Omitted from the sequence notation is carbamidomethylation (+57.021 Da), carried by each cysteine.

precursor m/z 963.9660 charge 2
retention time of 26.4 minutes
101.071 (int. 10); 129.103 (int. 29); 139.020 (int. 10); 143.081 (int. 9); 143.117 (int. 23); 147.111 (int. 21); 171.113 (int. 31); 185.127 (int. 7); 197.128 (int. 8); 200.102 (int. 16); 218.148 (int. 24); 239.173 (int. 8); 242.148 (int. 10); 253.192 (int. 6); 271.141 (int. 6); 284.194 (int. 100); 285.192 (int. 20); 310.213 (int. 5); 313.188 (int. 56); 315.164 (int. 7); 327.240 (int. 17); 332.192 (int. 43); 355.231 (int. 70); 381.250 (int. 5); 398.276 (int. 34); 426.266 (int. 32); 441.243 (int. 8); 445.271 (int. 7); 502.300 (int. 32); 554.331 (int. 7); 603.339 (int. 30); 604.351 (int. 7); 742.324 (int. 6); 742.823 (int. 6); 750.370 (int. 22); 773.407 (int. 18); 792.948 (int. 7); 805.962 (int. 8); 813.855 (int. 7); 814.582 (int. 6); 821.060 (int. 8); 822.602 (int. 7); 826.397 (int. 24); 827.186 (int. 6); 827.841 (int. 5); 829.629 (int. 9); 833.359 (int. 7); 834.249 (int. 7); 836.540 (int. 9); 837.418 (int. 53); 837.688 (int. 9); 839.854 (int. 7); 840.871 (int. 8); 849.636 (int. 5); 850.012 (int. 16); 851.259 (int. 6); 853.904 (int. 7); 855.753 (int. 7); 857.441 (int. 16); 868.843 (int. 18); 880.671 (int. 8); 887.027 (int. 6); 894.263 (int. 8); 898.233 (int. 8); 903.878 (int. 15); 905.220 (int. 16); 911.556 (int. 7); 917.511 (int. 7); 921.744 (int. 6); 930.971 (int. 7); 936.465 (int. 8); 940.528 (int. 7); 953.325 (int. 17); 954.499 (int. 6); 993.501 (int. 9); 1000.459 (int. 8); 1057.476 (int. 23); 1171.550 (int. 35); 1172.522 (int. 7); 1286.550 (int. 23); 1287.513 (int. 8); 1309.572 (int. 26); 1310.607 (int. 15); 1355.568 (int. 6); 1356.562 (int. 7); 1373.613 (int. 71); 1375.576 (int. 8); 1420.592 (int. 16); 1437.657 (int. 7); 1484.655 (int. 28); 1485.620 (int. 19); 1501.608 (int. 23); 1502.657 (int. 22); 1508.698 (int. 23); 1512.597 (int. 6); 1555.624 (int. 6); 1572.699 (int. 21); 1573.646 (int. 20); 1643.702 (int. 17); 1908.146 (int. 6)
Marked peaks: b_3 (284.194), y_13 (1373.613), b_4 (355.231), y_8 (837.418), y_3 (332.192), y_11 (1171.550), a_5 (398.276), y_5 (502.300), b_5 (426.266), b_2 (171.113), y_6 (603.339), y_1-H2O (129.103), y_14-NH3 (1484.655), y_2 (218.148), y_10 (1057.476), y_12 (1286.550), a_2 (143.117), y_7 (750.370), y_1 (147.111), y_15 (1572.699), y_8-CH4SO (773.407), y_16 (1643.702), int. AQ (200.102), imm. Q (101.071), int. AA (143.081), y_9 (1000.459), y_9-CH4SO (936.465), int. IA (185.127), b_6 (554.331), y_3-NH3 (315.164), y_13-NH3 (1356.562), y_16-NH3²⁺ (813.855), y_4 (445.271), y_13-H2O (1355.568), y_14-NH3²⁺ (742.823), y_14-H2O²⁺ (742.324), y_15-NH3 (1555.624)
Candidate: GIIAAQSDNGYSM(ox)TGLNAK (prob. 99%)
Chemical formula: C80H131N23O30S
Monoisotopic mass: 1925.9153 Da
Intensity explained: 56%
Bond coverage: 17 of 18
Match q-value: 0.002
From protein: Cell wall-associated protease (wprA, P54423)
Protein's organism: Bacillus subtilis
Residues whose order the peaks leave open: G1-I2

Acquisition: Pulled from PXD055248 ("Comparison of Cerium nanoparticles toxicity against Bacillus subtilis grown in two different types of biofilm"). The sample comes from Bacillus subtilis. Conditions of this sample: strain: NCIB3610. Proteins were digested with trypsin. The instrument used was Q Exactive.